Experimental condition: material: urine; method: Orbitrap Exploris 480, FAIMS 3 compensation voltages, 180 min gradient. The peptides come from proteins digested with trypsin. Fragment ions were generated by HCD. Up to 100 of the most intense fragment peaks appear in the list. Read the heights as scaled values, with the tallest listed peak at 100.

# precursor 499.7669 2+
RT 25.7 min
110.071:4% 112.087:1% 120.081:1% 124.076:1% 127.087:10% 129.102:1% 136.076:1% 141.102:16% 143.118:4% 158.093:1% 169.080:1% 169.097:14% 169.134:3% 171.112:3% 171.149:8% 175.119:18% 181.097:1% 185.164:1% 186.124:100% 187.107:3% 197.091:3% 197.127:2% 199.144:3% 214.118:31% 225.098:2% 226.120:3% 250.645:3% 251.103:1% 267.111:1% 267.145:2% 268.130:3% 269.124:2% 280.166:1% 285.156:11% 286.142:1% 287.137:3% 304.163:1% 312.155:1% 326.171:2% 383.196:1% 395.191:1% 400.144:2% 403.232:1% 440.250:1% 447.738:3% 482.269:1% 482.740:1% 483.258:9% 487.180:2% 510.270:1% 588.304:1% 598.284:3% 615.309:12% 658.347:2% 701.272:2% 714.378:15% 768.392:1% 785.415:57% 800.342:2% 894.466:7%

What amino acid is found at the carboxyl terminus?
Arginine, i.e. R.

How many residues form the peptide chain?
Number of residues: 9.

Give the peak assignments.
- 112.087: imm(R-NH3)
- 143.118: int. VA-CO
- 158.093: y1-NH3+
- 169.134: int. PV-CO
- 171.112: int. VA
- 175.119: y1+
- 186.124: a2+
- 197.091: b2-NH3+
- 197.127: int. PV
- 214.118: b2+
- 250.645: y4++
- 267.145: b3-H2O+
- 268.130: b3-NH3+
- 285.156: b3+
- 286.142: int. AVD
- 287.137: y2-NH3+
- 304.163: y2+
- 312.155: int. VDP
- 326.171: int. PVE
- 403.232: y3+
- 482.269: y4-H2O+
- 483.258: y4-NH3+
- 598.284: y5-NH3+
- 615.309: y5+
- 714.378: y6+
- 768.392: y7-NH3+
- 785.415: y7+

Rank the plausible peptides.
NVAVDPVER 0.99

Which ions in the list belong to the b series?
b2 and b3.